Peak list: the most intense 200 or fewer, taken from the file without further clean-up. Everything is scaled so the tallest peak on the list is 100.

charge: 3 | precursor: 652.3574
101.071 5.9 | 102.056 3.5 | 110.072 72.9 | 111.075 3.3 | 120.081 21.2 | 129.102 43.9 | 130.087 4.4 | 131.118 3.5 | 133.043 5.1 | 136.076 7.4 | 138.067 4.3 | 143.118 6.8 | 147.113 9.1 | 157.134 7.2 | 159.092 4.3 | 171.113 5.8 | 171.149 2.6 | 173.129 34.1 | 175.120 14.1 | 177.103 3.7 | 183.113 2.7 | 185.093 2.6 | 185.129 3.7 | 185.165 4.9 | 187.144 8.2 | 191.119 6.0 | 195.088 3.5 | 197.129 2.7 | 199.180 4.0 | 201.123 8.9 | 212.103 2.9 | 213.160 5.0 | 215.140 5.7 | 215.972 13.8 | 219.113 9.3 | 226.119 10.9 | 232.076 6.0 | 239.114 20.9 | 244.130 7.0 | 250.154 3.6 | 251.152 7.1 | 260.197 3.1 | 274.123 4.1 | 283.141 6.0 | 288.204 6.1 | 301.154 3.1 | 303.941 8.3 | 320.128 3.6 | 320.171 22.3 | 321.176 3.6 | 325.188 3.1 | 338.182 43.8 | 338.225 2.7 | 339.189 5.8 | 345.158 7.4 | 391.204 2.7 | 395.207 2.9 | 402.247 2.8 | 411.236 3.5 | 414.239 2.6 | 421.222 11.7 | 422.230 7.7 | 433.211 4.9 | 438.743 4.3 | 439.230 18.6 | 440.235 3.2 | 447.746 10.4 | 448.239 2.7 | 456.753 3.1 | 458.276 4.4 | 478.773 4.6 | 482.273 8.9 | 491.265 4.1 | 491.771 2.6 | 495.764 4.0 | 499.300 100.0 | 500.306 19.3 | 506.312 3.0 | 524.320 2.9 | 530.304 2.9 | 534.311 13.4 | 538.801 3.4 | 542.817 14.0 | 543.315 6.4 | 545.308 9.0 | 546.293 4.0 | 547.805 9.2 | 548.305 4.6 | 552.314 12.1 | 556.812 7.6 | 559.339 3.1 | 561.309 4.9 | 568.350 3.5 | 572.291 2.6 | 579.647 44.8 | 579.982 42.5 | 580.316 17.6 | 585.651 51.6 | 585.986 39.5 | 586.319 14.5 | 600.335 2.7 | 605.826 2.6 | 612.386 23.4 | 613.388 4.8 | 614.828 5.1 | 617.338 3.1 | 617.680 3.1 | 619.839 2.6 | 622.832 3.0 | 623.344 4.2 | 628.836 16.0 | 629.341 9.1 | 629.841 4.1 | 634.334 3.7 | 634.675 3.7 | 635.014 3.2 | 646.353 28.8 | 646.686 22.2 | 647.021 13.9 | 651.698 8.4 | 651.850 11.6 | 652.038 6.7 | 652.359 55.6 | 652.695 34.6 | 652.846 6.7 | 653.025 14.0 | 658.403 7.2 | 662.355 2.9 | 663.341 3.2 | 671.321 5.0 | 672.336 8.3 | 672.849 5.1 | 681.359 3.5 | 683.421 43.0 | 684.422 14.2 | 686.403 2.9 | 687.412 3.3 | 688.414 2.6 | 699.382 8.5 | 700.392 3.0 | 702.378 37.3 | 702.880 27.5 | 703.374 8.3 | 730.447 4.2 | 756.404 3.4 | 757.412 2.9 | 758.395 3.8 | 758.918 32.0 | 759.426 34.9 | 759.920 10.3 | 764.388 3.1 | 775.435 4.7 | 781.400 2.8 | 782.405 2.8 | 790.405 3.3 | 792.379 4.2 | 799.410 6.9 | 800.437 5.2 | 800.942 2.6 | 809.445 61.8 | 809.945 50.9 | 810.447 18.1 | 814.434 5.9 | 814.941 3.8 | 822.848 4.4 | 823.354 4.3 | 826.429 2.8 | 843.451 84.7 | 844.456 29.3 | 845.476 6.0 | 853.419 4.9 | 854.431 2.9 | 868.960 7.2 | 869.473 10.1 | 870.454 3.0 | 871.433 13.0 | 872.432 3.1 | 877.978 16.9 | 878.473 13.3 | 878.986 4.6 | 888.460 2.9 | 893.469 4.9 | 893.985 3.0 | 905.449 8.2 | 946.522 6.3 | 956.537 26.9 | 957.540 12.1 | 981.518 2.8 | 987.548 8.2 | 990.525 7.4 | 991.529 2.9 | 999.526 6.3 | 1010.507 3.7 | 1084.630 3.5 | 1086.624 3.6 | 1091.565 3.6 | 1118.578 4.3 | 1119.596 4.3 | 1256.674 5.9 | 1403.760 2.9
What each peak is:
110.072	imm(H)
111.075	imm(H) M+1
120.081	imm(F)
133.043	imm(C(cam))
157.134	internal-AI-CO
173.129	a2
175.120	y1
183.113	b2-H2O
185.129	internal-AI
187.144	internal-TL-CO
197.129	internal-TL-H2O
201.123	b2
212.103	internal-PN
215.140	internal-TL
232.076	internal-C(cam)A
239.114	internal-HT
244.130	internal-DK
250.154	y4^2
251.152	internal-LH
274.123	internal-LC(cam)
288.204	y2
320.171	b3-H2O
321.176	b3-H2O M+1
325.188	internal-IPN
338.182	b3
339.189	b3 M+1
345.158	internal-LC(cam)A
402.247	y3
411.236	a4
421.222	b4-H2O
433.211	internal-LFGD
439.230	b4
440.235	b4 M+1
478.773	y8^2
482.273	y4-NH3
491.265	b9-H2O^2
491.771	b9-H2O^2 M+1
499.300	y4
500.306	y4 M+1
524.320	a5
534.311	b5-H2O
542.817	y9^2
543.315	y9^2 M+1
547.805	b10-H2O^2
548.305	b10-H2O^2 M+1
552.314	b5
556.812	b10^2
585.651	y15^3
585.986	y15^3 M+1
586.319	y15^3 M+2
600.335	y10^2
612.386	y5
613.388	y5 M+1
619.839	y11-H2O^2
623.344	y16^3
628.836	y11^2
629.341	y11^2 M+1
629.841	y11^2 M+2
646.353	precursor-H2O^3
646.686	precursor-H2O^3 M+1
647.021	precursor-H2O^3 M+2
652.359	precursor^3
652.695	precursor^3 M+1
653.025	precursor^3 M+2
663.341	b12-H2O^2
672.336	b12^2
683.421	y6
684.422	y6 M+1
699.382	b6
702.378	y12^2
702.880	y12^2 M+1
756.404	b7
757.412	b7 M+1
758.918	y13^2
759.426	y13^2 M+1
800.437	y14-H2O^2
800.942	y14-H2O^2 M+1
809.445	y14^2
809.945	y14^2 M+1
810.447	y14^2 M+2
826.429	y7-NH3
843.451	y7
844.456	y7 M+1
853.419	b8-H2O
854.431	b8-H2O M+1
868.960	y15-H2O^2
871.433	b8
872.432	b8 M+1
877.978	y15^2
878.473	y15^2 M+1
956.537	y8
957.540	y8 M+1
981.518	b9-H2O
999.526	b9
1084.630	y9
1256.674	y11
1403.760	y12
Possible sequences:
1) SLHTLFGDKLC(cam)AIPNLR (confidence 0.99)
Modifications: carbamidomethylation on C11 | Elemental formula: C87H143N25O24S | Error: +2.3 ppm | Explained intensity: 71% | Species: Mus musculus | Precursor neutral mass: 1954.050 Da | Residues the ladder does not order: none

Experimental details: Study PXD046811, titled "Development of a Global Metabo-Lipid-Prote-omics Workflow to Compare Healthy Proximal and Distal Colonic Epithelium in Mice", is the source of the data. Source species: Mus musculus. Conditions of this sample: genotype: wild type; health: healthy. Protease for the digest: trypsin. Fragmentation was carried out by HCD, with Q Exactive HF-X as the instrument.